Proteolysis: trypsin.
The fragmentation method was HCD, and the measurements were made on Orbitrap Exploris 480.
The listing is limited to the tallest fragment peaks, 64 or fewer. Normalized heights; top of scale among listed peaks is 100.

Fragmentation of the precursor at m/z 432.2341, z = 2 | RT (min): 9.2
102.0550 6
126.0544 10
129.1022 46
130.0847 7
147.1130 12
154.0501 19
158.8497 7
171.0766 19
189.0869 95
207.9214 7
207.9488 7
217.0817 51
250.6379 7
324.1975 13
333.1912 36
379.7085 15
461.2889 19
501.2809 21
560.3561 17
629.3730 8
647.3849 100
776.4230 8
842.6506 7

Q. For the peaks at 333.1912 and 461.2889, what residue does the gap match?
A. That is a gap of 128.0977, so it matches lysine (K) (residue mass 128.0950).

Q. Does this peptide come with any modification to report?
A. No reportable modification.

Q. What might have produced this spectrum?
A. SESVKWK (prob. 99%)

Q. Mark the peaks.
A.
y5: 647.3849
a2: 189.0869
b2: 217.0817
y1-H2O: 129.1022
y2: 333.1912
SVKW internal: 501.2809
y3: 461.2889
y4: 560.3561
y6-H2O(2+): 379.7085
y5(2+): 324.1975
y1: 147.1130
y5-H2O: 629.3730
y6: 776.4230
y1-NH3: 130.0847
immonium E: 102.0550

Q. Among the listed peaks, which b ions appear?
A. b2.

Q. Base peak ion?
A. Ion: y5. m/z: 647.3849. Corresponds to the last 5 residues (SVKWK), charge 1+.

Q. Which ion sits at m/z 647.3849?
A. m/z 647.3849 is y5: the last 5 residues (SVKWK), charge 1+.

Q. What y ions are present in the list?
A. y1, y2, y3, y4, y5 and y6.